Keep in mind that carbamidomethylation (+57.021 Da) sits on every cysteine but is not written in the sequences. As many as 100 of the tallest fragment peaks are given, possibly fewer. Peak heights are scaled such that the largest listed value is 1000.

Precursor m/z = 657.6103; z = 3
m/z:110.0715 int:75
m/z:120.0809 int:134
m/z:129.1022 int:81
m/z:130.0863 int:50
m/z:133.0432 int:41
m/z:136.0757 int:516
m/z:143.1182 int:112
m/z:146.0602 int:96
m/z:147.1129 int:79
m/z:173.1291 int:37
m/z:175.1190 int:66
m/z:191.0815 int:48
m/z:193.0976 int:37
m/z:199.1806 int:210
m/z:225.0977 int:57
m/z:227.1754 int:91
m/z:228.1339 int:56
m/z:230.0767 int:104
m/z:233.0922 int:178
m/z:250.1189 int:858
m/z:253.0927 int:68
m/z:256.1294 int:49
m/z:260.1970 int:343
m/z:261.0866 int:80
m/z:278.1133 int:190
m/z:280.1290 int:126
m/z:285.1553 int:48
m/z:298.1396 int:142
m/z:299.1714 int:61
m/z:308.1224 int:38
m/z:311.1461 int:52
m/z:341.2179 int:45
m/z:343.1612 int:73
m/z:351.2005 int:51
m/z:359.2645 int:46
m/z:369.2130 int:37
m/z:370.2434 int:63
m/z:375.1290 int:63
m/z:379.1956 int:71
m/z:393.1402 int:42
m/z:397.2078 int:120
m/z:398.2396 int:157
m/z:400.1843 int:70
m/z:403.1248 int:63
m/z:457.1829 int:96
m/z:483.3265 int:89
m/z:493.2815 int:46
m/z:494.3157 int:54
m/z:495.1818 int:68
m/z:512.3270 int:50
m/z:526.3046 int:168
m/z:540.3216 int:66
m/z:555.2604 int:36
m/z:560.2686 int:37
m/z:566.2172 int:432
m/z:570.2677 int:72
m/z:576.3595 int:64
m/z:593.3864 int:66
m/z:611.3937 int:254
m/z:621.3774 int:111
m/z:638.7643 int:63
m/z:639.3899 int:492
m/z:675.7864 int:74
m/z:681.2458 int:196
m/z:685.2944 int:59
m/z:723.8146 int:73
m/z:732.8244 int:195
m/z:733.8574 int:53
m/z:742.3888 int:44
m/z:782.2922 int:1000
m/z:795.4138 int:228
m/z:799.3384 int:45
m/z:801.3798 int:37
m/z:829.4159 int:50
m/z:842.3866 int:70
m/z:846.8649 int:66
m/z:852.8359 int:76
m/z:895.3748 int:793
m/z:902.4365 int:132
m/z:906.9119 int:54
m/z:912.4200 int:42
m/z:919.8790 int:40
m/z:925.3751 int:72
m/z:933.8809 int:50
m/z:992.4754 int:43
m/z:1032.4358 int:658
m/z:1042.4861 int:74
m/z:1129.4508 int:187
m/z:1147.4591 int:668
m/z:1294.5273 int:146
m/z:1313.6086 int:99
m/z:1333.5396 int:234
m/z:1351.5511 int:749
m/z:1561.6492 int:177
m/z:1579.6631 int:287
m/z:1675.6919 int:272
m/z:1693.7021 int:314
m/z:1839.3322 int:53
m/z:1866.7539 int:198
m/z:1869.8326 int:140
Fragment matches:
| m/z | ion |
|---|---|
| 175.1190 | y1 |
| 495.1818 | y3 |
| 566.2172 | y4 |
| 681.2458 | y5 |
| 782.2922 | y6 |
| 895.3748 | y7 |
| 1032.4358 | y8 |
| 1147.4591 | y9 |
| 1294.5273 | y10 |
| 1351.5511 | y11 |
| 732.8244 | y12 2+ |
| 1579.6631 | y13 |
| 1693.7021 | y14 |
| 278.1133 | b2 |
| 1129.4508 | y9-H2O |
| 638.7643 | y10-H2O 2+ |
| 1333.5396 | y11-H2O |
| 723.8146 | y12-H2O 2+ |
| 1561.6492 | y13-H2O |
| 1675.6919 | y14-H2O |
| 919.8790 | y15-H2O 2+ |
| 261.0866 | b2-NH3 |
| 375.1290 | b3-NH3 |
| 250.1189 | a2 |
| 225.0977 | int. N[+0.9840]H-CO |
| 230.0767 | int. ND |
| 253.0927 | int. N[+0.9840]H |
| 343.1612 | int. NDL |
| 393.1402 | int. YND |
| 400.1843 | int. NDLG |
| 457.1829 | int. GFN[+0.9840]H |
| 110.0715 | Imm-H |
| 120.0809 | Imm-F |
| 133.0432 | Imm-C(cam) |
| 136.0757 | Imm-Y |
Putative peptide: NYNDLGFN[+0.9840]HITDACCR
Certainty: high
Chemical formula: C81H119N25O29S2
Monoisotopic mass: 1969.8047 Da
Precursor mass error: +2.2 ppm
Matched intensity: 60%
Backbone bonds with an ion: 13 of 15
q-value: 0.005
Neutral mass: 1969.809 Da
Order not shown by the fragments: N1-Y2

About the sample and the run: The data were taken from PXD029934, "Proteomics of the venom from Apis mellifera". Sample source (organism): Apis mellifera. Proteo-transcriptomic and comparative genomic study of the origin of bee venom genes across hymenopteran genomes. This dataset holds a single shotgun proteomics run of crude honeybee venom used to validate transcriptome-predicted venom proteins. Sample conditions: material: crude venom. The sample was digested using trypsin. MS instrument: Q Exactive HF-X.